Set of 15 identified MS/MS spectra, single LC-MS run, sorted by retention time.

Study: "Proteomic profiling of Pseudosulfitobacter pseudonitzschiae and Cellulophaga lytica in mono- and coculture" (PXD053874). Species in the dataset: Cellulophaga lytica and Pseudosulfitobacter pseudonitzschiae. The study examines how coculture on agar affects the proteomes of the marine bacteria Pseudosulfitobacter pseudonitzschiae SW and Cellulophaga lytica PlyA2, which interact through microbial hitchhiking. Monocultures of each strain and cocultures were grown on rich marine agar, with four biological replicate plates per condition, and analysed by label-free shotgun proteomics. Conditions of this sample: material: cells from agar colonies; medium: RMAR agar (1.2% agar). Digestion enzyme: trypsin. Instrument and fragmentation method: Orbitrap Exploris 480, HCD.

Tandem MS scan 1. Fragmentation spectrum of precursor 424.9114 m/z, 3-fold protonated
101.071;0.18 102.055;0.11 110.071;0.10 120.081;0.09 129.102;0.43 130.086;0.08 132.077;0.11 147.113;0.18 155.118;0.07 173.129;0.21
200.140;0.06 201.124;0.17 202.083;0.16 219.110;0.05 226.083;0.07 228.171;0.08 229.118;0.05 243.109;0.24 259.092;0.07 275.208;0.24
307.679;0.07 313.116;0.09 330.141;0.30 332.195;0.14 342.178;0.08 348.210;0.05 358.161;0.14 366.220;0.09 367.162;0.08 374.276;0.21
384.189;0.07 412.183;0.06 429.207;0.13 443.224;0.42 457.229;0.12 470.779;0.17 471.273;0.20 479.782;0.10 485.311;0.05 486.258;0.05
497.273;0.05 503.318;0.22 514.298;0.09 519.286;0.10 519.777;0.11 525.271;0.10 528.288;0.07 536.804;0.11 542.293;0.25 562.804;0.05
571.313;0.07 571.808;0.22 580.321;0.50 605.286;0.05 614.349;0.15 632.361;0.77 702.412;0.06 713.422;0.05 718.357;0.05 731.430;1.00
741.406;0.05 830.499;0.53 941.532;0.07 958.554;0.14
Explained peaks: 101.071: Q immonium, 102.055: E immonium, 129.102: y1-H2O, 130.086: y1-NH3, 147.113: y1, 173.129: a2, 201.124: b2, 202.083: int(SN), 228.171: int(VK), 229.118: int(VE), 243.109: int(NQ), 259.092: int(EE), 275.208: y2, 307.679: y5-H2O(2+), 330.141: int(SNQ), 342.178: int(NQV), 358.161: int(VEE), 366.220: y6(2+), 374.276: y3, 429.207: int(SNQV), 443.224: b4, 457.229: int(VVEE), 470.779: y8-H2O(2+), 471.273: y8-NH3(2+), 479.782: y8(2+), 485.311: y4-H2O, 486.258: int(EEVK), 503.318: y4, 514.298: a5, 525.271: b5-NH3, 528.288: y9-NH3(2+), 536.804: y9(2+), 542.293: b5, 571.313: y10-H2O(2+), 571.808: y10-NH3(2+), 580.321: y10(2+), 614.349: y5-H2O, 632.361: y5, 713.422: y6-H2O, 731.430: y6, 830.499: y7, 941.532: y8-NH3, 958.554: y8
Leading candidate: LSNQVVEEVKK (99%)

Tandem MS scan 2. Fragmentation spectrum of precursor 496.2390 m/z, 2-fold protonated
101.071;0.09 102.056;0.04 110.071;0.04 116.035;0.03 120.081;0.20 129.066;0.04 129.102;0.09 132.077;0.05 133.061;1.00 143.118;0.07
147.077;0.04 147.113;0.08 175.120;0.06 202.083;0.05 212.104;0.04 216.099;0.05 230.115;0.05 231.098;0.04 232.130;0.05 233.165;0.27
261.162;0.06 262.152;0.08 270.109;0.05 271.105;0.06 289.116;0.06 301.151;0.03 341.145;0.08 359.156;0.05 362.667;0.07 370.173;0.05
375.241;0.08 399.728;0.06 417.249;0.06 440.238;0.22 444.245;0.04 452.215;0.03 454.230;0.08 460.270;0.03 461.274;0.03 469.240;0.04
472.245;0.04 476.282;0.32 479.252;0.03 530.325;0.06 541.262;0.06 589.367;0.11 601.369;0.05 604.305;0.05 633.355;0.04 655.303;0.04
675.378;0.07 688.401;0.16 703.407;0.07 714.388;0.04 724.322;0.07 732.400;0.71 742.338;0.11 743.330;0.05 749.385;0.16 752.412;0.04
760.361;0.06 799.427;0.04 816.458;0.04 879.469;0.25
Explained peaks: 101.071: a2, 102.056: E immonium, 116.035: y1-NH3, 129.066: b2, 133.061: y1, 212.104: b3-H2O, 230.115: b3, 232.130: y2, 271.105: int(SNS-H2O), 289.116: int(SNS), 301.151: y3-H2O, 341.145: b4-H2O, 359.156: b4, 444.245: a5, 454.230: b5-H2O, 472.245: b5, 541.262: b6-H2O, 655.303: b7-H2O, 742.338: b8-H2O, 743.330: b8-NH3, 760.361: b8
Leading candidate: AGTELSNSVN (99%)

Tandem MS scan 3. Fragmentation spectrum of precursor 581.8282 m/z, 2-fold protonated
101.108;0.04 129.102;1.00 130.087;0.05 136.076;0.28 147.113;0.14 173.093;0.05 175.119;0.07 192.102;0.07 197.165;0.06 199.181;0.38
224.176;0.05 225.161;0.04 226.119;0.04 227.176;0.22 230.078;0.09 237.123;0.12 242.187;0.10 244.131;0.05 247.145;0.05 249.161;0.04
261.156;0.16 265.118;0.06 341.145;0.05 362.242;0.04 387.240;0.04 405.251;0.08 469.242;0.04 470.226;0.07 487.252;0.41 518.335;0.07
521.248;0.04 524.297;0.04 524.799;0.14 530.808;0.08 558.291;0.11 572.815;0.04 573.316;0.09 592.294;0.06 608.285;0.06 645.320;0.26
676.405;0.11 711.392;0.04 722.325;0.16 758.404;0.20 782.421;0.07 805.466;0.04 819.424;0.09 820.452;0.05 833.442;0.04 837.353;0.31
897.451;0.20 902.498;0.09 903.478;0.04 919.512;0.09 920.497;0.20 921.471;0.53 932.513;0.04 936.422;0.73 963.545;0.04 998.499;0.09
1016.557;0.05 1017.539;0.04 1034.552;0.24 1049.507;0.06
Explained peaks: 101.108: a1, 129.102: y1-H2O, 130.087: y1-NH3, 136.076: Y immonium, 147.113: y1, 224.176: b2-H2O, 225.161: b2-NH3, 242.187: b2, 244.131: y2-NH3, 261.156: y2, 341.145: int(PEN), 387.240: b3-H2O, 405.251: b3, 469.242: y4-H2O, 470.226: y4-NH3, 487.252: y4, 518.335: b4, 558.291: y5, 572.815: precursor-H2O(2+), 573.316: precursor-NH3(2+), 645.320: y6, 676.405: b6, 758.404: y7, 902.498: b8, 921.471: y8, 1017.539: y9-NH3, 1034.552: y9
Leading candidate: KLYLSAPENK (99%)

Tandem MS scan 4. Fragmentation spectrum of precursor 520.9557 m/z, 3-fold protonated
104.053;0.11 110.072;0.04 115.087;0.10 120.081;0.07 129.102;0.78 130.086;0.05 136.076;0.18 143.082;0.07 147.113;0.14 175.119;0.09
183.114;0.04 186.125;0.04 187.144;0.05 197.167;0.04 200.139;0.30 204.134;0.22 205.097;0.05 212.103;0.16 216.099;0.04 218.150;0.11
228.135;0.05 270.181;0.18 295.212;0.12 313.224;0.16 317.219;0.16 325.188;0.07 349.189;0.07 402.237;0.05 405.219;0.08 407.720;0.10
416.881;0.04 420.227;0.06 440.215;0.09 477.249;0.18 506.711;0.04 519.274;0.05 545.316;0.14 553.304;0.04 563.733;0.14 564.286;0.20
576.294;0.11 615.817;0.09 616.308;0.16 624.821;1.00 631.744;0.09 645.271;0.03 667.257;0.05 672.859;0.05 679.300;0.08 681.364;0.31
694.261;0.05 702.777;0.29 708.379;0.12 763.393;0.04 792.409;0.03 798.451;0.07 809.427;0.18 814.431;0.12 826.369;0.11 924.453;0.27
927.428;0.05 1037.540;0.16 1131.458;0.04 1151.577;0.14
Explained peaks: 136.076: Y immonium, 175.119: y1, 183.114: b2-NH3, 200.139: b2, 212.103: int(PN), 295.212: b3-H2O, 313.224: b3, 405.219: y6(2+), 416.881: y10(3+), 519.274: y8(2+), 545.316: y4, 576.294: y9(2+), 615.817: y10-H2O(2+), 616.308: y10-NH3(2+), 624.821: y10(2+), 681.364: y11(2+), 708.379: y5, 809.427: y6, 924.453: y7, 1037.540: y8, 1151.577: y9
Leading candidate: AKLPNLDTYNQKR (99%)
Looks chimeric with: INPDSLPTGK/2 at m/z 521.28, with 147.113: y1, 204.134: y2, 228.135: b2, 325.188: b3, 402.237: y4, 440.215: b4, 814.431: y8

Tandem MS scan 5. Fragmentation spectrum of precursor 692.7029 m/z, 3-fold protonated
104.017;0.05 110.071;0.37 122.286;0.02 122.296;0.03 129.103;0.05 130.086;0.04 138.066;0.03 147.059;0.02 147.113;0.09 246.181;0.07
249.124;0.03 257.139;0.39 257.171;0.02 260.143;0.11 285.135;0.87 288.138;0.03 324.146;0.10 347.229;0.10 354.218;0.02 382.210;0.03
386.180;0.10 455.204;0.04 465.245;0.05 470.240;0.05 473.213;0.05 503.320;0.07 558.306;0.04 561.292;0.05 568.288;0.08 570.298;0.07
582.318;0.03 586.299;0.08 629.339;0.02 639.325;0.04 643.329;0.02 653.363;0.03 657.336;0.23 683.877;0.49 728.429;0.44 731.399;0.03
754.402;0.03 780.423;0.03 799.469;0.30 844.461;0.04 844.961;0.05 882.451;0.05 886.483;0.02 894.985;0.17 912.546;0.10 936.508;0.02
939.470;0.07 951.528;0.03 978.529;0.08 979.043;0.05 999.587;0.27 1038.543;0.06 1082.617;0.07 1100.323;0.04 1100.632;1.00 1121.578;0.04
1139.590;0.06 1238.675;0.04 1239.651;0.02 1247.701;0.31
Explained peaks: 129.103: y1-H2O, 130.086: y1-NH3, 147.059: a1, 147.113: y1, 246.181: y2, 260.143: a2, 288.138: b2, 844.461: y14(2+), 844.961: y14(2+) M+1, 894.985: y15(2+), 951.528: y16(2+)
Leading candidate: C[+71.0371]LTQVNRPDKEVVNYVK (90%)
Looks chimeric with: HFTSIAPQGVTVK/2 at m/z 692.88, with 285.135: b2, 347.229: y3, 386.180: b3, 473.213: b4, 503.320: y5, 586.299: b5, 657.336: b6, 728.429: y7, 799.469: y8, 882.451: b8, 912.546: y9, 939.470: b9, 999.587: y10, 1038.543: b10, 1100.632: y11, 1139.590: b11, 1247.701: y12

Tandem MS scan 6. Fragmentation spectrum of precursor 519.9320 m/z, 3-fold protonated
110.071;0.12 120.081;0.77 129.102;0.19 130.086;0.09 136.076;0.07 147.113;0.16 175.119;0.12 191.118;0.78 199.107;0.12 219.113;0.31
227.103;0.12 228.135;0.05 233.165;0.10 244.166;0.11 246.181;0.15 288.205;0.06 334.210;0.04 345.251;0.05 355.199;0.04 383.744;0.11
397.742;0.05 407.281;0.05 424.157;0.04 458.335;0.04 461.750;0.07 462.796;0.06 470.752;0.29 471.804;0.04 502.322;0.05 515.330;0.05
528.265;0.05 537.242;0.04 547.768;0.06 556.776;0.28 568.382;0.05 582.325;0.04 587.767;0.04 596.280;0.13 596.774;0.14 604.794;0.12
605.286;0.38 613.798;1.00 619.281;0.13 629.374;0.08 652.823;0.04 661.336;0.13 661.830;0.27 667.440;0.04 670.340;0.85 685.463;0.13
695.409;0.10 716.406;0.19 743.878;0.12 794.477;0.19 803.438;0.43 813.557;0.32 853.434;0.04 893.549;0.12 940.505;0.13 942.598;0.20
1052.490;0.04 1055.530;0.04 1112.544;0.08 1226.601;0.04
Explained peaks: 110.071: H immonium, 120.081: F immonium, 175.119: y1, 191.118: a2, 219.113: b2, 228.135: int(IN), 288.205: y2, 424.157: int(NGDH), 461.750: y8-H2O(2+), 470.752: y8(2+), 515.330: y4, 528.265: y9(2+), 547.768: y10-H2O(2+), 556.776: y10(2+), 604.794: y11-H2O(2+), 605.286: y11-NH3(2+), 613.798: y11(2+), 629.374: y5, 661.336: y12-H2O(2+), 661.830: y12-NH3(2+), 670.340: y12(2+), 716.406: y6, 743.878: y13(2+), 803.438: y7, 940.505: y8, 1055.530: y9, 1112.544: y10
Leading candidate: AFINGDHSSNNILR (99%)

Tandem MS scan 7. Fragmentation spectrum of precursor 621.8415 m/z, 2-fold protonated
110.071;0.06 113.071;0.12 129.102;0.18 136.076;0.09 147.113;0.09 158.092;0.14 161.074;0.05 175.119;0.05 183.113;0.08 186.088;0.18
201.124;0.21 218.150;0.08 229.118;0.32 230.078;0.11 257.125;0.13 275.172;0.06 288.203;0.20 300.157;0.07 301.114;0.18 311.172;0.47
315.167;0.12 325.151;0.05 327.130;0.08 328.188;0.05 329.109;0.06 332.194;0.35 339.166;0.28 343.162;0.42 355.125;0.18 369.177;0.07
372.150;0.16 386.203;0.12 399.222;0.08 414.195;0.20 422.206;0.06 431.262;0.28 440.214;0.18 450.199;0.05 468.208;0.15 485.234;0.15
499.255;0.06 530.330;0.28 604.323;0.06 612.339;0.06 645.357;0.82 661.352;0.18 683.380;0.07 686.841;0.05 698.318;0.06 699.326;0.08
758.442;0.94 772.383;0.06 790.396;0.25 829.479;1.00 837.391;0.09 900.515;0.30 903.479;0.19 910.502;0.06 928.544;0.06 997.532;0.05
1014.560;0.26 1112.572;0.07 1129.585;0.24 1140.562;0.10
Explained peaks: 129.102: y1-H2O, 147.113: y1, 158.092: int(NA-CO), 186.088: int(NA), 201.124: a2, 218.150: y2, 229.118: b2, 230.078: int(DN), 257.125: int(NAA), 300.157: int(AID), 301.114: int(DNA), 315.167: a3, 325.151: b3-H2O, 328.188: int(IDV), 332.194: y3, 343.162: b3, 372.150: int(DNAA), 386.203: a4, 399.222: int(AIDV), 414.195: b4, 431.262: y4, 468.208: b5-NH3, 485.234: b5, 530.330: y5, 645.357: y6, 758.442: y7, 829.479: y8, 900.515: y9, 997.532: y10-NH3, 1014.560: y10, 1129.585: y11
Leading candidate: LDNAAIDVVNAK (99%)

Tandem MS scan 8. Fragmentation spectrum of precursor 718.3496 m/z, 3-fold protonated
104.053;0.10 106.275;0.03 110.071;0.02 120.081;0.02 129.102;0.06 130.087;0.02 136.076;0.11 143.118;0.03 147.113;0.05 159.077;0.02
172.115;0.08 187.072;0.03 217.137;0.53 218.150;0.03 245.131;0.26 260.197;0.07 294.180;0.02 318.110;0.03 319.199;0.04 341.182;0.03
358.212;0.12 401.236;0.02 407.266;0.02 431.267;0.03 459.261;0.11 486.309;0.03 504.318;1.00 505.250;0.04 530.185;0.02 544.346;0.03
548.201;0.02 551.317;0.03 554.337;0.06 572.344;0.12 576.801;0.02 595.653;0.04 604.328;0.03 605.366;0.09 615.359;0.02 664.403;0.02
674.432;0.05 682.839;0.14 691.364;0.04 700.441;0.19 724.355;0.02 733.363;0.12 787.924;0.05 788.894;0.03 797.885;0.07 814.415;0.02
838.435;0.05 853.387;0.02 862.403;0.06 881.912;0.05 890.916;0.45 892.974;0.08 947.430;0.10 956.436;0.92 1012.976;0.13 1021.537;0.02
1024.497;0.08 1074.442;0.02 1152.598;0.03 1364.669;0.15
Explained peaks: 110.071: H immonium, 129.102: y1-H2O, 130.087: y1-NH3, 136.076: Y immonium, 147.113: y1, 159.077: a2, 187.072: b2, 218.150: y2, 401.236: y7(2+), 551.317: y5, 664.403: y6, 787.924: y14(2+), 1021.537: y9
Leading candidate: DAYNDPDKNVGYHIGLYAK (90%)
Looks chimeric with: MIMGEETPDKGEFSVGETAK/3 at m/z 719.34, with 245.131: b2, 319.199: y3, 604.328: y6, 691.364: y7, 838.435: y8, 1024.497: y10, 1364.669: y13

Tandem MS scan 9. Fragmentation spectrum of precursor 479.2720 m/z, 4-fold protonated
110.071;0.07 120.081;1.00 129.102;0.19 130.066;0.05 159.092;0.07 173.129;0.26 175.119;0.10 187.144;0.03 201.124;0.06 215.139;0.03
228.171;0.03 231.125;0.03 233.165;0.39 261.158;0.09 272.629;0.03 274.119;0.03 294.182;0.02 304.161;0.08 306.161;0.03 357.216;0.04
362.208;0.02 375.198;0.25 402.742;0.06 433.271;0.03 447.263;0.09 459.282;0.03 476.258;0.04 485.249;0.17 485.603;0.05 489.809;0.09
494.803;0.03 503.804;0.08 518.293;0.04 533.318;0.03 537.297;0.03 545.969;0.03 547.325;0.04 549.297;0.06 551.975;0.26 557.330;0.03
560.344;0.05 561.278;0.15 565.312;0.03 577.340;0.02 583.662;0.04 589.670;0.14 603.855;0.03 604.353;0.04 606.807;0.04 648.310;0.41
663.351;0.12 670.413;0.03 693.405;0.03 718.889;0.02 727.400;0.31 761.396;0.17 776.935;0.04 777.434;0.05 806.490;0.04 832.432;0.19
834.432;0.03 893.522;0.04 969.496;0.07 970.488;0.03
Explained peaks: 110.071: H immonium, 120.081: F immonium, 159.092: W immonium, 173.129: int(TV-CO), 175.119: y1, 187.144: int(LT-CO), 201.124: int(TV), 215.139: int(LT), 228.171: int(VK), 233.165: a2, 261.158: b2, 272.629: y4-NH3(2+), 274.119: int(SW), 304.161: y2, 357.216: int(KLD), 362.208: b3, 375.198: y3, 485.249: y8(2+), 518.293: y13(3+), 549.297: y9(2+), 551.975: y14(3+), 561.278: y4, 577.340: b10(2+), 589.670: y15(3+), 606.807: y10(2+), 648.310: y5, 663.351: y11(2+), 718.889: y12-NH3(2+), 727.400: y12(2+), 761.396: y6, 776.935: y13(2+), 777.434: y13(2+) M+1, 832.432: y7, 969.496: y8
Leading candidate: FLTVKLDKHAISWAER (99%)

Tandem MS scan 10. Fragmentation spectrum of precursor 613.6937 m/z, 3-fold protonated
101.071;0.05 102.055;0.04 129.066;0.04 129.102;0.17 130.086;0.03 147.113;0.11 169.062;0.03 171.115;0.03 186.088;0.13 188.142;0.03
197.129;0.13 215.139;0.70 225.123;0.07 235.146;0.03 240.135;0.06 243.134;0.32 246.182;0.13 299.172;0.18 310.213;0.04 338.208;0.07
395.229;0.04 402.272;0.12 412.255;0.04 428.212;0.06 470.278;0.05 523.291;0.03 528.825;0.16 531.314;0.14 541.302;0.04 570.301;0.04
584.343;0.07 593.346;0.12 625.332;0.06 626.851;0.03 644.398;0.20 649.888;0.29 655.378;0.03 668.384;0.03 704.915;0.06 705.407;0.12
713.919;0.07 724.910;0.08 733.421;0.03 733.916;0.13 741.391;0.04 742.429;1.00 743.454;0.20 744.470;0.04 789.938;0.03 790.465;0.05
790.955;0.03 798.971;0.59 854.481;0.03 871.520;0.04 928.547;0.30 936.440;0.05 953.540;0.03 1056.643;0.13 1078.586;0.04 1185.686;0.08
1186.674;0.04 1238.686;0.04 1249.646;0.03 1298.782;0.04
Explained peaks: 101.071: Q immonium, 102.055: a1, 129.102: y1-H2O, 130.086: y1-NH3, 147.113: y1, 171.115: int(IG), 186.088: int(GQ), 215.139: a2, 225.123: b2-H2O, 243.134: b2, 246.182: y2, 299.172: int(IGQ), 338.208: b3-H2O, 395.229: b4-H2O, 402.272: y4, 412.255: int(IIGQ), 428.212: int(GQLE), 523.291: b5-H2O, 528.825: y10(2+), 531.314: y5, 541.302: b5, 584.343: y11-H2O(2+), 593.346: y11(2+), 644.398: y6, 649.888: y12(2+), 704.915: y13-H2O(2+), 705.407: y13-NH3(2+), 713.919: y13(2+), 733.421: y14-H2O(2+), 733.916: y14-NH3(2+), 742.429: y14(2+), 790.465: y15-NH3(2+), 798.971: y15(2+), 871.520: y8, 928.547: y9, 1056.643: y10, 1078.586: b10-H2O, 1185.686: y11
Leading candidate: EIIGQLEKGQVLEGVVK (99%)

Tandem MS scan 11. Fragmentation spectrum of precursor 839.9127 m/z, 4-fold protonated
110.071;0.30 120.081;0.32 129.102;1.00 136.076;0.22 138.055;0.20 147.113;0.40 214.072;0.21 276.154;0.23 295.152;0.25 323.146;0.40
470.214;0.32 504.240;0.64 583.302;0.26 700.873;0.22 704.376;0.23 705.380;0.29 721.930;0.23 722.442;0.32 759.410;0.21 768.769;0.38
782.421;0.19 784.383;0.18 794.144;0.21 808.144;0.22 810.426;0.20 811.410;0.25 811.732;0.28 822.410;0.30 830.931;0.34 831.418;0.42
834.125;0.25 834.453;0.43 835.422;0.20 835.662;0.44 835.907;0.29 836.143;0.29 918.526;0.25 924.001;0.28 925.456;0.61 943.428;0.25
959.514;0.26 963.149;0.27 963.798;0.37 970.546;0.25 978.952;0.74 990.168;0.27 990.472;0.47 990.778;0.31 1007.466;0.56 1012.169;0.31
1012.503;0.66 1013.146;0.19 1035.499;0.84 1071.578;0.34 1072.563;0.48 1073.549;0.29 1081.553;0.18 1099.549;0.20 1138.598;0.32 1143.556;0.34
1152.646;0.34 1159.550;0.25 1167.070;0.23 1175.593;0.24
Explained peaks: 110.071: H immonium, 120.081: F immonium, 129.102: y1-H2O, 136.076: Y immonium, 147.113: y1, 276.154: y2, 295.152: a4, 323.146: b4, 470.214: b5, 504.240: y9(2+), 583.302: b6, 700.873: b13(2+), 810.426: b8, 811.410: y21(3+), 835.422: precursor-H2O(4+), 835.662: precursor-NH3(4+), 835.907: precursor-NH3(4+) M+1, 925.456: b9, 943.428: y16(2+), 963.149: y25(3+), 978.952: y17(2+), 1007.466: y9, 1012.169: y26(3+), 1012.503: y26(3+) M+1, 1035.499: y18(2+), 1081.553: b19(2+), 1099.549: y19(2+), 1159.550: b11, 1167.070: b21-NH3(2+), 1175.593: b21(2+)
Leading candidate: AGGHFLNLDFSKLANYRQESTPAGYDDIEK (90%)

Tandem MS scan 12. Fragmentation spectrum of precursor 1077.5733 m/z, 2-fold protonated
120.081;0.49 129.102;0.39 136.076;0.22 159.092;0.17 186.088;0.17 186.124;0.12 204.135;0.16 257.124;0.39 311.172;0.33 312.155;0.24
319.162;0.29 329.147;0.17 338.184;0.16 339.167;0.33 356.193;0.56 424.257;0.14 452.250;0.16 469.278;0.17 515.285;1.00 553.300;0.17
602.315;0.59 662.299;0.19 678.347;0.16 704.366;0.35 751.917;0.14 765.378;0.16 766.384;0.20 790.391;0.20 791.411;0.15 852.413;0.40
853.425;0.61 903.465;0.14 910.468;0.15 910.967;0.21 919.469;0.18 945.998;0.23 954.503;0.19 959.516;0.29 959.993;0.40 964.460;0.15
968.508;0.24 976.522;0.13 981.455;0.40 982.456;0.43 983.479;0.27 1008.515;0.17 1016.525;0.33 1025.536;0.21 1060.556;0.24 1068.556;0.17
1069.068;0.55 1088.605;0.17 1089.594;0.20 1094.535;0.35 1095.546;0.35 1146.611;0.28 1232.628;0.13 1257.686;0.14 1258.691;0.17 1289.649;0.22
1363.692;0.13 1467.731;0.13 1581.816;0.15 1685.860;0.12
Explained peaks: 120.081: F immonium, 136.076: Y immonium, 159.092: W immonium, 186.088: b2, 257.124: b3, 329.147: int(DNV), 338.184: b4-H2O, 339.167: b4-NH3, 356.193: b4, 452.250: b5-NH3, 469.278: b5, 553.300: b6-NH3, 959.993: b17-NH3(2+), 968.508: b17(2+), 976.522: y17-NH3(2+), 1008.515: y8, 1016.525: b18-NH3(2+), 1068.556: precursor-H2O(2+), 1146.611: b11, 1257.686: b12-NH3, 1258.691: b12-NH3 M+1, 1685.860: y14
Leading candidate: QGAVITKGDLYKWFDNVIS (90%)

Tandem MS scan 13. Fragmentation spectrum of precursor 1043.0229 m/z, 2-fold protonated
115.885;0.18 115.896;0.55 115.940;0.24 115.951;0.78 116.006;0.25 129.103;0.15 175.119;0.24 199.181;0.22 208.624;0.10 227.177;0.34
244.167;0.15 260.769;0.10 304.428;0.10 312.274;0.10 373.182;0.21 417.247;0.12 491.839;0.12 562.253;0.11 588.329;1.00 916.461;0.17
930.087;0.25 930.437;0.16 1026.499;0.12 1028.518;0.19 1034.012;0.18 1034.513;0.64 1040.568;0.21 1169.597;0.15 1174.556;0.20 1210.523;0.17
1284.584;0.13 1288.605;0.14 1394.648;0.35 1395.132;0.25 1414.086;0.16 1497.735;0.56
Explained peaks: 175.119: y1, 373.182: b3, 588.329: y4, 916.461: y7, 1034.012: precursor-H2O(2+), 1034.513: precursor-NH3(2+), 1169.597: b10, 1174.556: y9, 1497.735: b13
Leading candidate: SREPQSILEEVNDLWNR (90%)

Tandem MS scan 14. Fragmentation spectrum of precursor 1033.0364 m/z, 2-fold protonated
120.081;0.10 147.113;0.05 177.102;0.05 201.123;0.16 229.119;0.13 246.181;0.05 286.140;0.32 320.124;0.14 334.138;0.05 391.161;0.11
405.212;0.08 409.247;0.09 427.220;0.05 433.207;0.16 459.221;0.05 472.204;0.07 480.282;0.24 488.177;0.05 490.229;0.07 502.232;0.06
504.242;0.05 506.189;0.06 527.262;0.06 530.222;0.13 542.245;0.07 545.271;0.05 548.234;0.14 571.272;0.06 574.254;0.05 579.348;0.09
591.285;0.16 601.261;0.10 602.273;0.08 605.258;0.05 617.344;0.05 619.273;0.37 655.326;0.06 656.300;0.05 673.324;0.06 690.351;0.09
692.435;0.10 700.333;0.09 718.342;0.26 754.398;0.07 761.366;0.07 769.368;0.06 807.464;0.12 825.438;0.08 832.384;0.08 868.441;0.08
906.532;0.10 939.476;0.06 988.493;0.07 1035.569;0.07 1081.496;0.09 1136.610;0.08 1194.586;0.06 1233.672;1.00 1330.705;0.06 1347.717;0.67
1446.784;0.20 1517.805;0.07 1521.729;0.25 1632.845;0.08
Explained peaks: 120.081: F immonium, 147.113: y1, 201.123: a2, 229.119: b2, 246.181: y2, 286.140: b3, 320.124: int(GFD), 334.138: int(FDA), 391.161: int(GFDA), 405.212: a4, 409.247: y3, 427.220: int(PTEV), 433.207: b4, 480.282: y4, 530.222: b5-H2O, 542.245: int(PTEVD), 548.234: b5, 579.348: y5, 601.261: b6-H2O, 617.344: y11(2+), 619.273: b6, 655.326: int(PTEVDL), 692.435: y6, 700.333: b7-H2O, 718.342: b7, 807.464: y7, 832.384: b8, 906.532: y8, 1035.569: y9, 1136.610: y10, 1233.672: y11, 1347.717: y12, 1446.784: y13, 1632.845: y15
Leading candidate: DLGFDAVNPTEVDLVAYVK (90%)
Looks chimeric with: VGSGPFPTELFDEVGANMAK/2 at m/z 1033.50, with 545.271: b6, 1081.496: y10, 1194.586: y11, 1521.729: y14

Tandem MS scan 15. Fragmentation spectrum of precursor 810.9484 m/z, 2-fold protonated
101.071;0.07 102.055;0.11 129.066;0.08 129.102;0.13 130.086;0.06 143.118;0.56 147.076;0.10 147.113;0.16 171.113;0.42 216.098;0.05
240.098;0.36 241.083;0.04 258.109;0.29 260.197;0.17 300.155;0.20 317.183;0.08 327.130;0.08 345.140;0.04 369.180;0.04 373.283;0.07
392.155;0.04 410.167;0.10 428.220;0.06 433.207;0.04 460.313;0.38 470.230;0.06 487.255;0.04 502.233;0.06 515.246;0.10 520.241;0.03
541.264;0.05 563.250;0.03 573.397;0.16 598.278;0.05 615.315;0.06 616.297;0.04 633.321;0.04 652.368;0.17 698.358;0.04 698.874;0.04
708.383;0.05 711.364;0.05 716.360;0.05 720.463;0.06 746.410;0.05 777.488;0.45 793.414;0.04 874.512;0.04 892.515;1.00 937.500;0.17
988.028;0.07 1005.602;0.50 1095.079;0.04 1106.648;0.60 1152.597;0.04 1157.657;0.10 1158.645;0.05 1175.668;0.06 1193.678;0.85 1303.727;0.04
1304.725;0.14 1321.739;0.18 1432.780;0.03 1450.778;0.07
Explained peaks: 101.071: Q immonium, 102.055: E immonium, 129.102: y1-H2O, 130.086: y1-NH3, 143.118: a2, 147.113: y1, 171.113: b2, 216.098: int(QS), 240.098: int(EQ-H2O), 258.109: int(EQ), 260.197: y2, 300.155: b3, 327.130: int(EQS-H2O), 345.140: int(EQS), 373.283: y3, 433.207: int(IDGF), 460.313: y4, 487.255: a5, 515.246: b5, 573.397: y5, 598.278: b6-H2O, 616.297: b6, 652.368: y12-H2O(2+), 711.364: b7-H2O, 720.463: y6, 777.488: y7, 874.512: y8-H2O, 892.515: y8, 1005.602: y9, 1106.648: y10, 1175.668: y11-H2O, 1193.678: y11, 1303.727: y12-H2O, 1321.739: y12, 1432.780: y13-H2O, 1450.778: y13
Leading candidate: GIEQSTIDGFISLLK (99%)